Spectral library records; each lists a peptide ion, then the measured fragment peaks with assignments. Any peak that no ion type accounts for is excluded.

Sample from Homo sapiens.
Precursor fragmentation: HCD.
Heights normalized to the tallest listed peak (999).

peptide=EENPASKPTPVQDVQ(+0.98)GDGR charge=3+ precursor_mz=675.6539
• 158.092 66 "y1-NH3"
• 169.097 133 "internal PA"
• 169.134 167 "internal PV-CO"
• 175.118 53 "y1"
• 187.071 40 "internal Q(+0.98)G"
• 197.129 80 "internal PV"
• 198.124 43 "internal SK-H2O"
• 199.108 61 "internal PT"
• 212.103 57 "internal NP"
• 216.135 268 "internal SK"
• 226.082 83 "internal EN-H2O"
• 226.156 30 "internal KP"
• 231.097 323 "a2"
• 232.140 796 "y2"
• 241.082 449 "b2-H2O"
• 244.093 82 "internal EN"
• 256.128 137 "internal PAS"
• 259.093 426 "b2"
• 283.140 54 "internal NPA"
• 325.185 46 "internal PVQ"
• 347.166 51 "y3"
• 355.124 570 "b3-H2O"
• 373.134 184 "b3"
• 384.222 265 "internal PASK"
• 404.188 484 "y4"
• 429.190 218 "y8-H2O^2"
• 440.215 151 "internal PVQD"
• 452.178 173 "b4-H2O"
• 515.223 46 "y5-H2O"
• 523.218 171 "b5-H2O"
• 533.231 919 "y5"
• 536.258 357 "y10^2"
• 551.613 73 "y16^3"
• 582.325 228 "internal PASKPT"
• 610.250 47 "b6-H2O"
• 632.301 675 "y6"
• 635.307 248 "y12^2"
• 638.311 49 "internal PTPVQD"
• 699.355 241 "y13^2"
• 729.324 38 "y7-H2O"
• 742.868 286 "y14^2"
• 747.324 999 "y7"
• 817.915 70 "y16-H2O^2"
• 826.913 921 "y16^2"
• 857.364 57 "y8-H2O"
• 858.363 320 "y8-NH3"
• 875.385 888 "y8"
• 883.938 297 "y17^2"
• 936.437 199 "b9-H2O"
• 974.456 177 "y9"
• 1071.509 404 "y10"
• 1132.548 56 "b11-H2O"
• 1269.604 782 "y12"
Est. probability: 99%